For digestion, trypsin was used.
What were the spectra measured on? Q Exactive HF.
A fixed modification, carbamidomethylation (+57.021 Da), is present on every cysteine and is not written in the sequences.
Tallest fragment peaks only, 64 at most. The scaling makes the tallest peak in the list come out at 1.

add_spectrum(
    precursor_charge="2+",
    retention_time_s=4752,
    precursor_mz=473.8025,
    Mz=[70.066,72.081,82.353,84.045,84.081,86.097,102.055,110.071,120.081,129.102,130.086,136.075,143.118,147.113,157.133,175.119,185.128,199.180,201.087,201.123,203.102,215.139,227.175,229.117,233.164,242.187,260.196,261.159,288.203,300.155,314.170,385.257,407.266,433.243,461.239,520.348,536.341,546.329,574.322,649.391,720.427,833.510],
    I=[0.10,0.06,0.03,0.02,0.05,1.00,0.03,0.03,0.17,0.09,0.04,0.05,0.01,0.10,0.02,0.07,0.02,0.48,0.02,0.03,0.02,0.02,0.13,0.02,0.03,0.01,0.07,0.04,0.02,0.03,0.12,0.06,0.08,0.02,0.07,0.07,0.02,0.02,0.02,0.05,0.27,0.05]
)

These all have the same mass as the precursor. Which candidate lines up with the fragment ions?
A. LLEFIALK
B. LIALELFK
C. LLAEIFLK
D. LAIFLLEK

C - LLAEIFLK. Matching b and y ions: 5 for A, 6 for B, 8 for C and 4 for D.

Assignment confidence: 0.99
Fragment assignments:
y1	147.11
y2	260.20
y3	407.27
y4	520.35
y5	649.39
y6	720.43
y7	833.51
b2	227.18
y1-H2O	129.10
y1-NH3	130.09
y2-H2O	242.19
a2	199.18
internal LA-CO	157.13
internal LA	185.13
internal AE	201.09
internal IF-CO	233.16
internal IF	261.16
internal LAE	314.17
internal AEIF	461.24
imm. E-H2O	84.05
imm. K-NH3	84.08
imm. L/I	86.10
imm. E	102.06
imm. F	120.08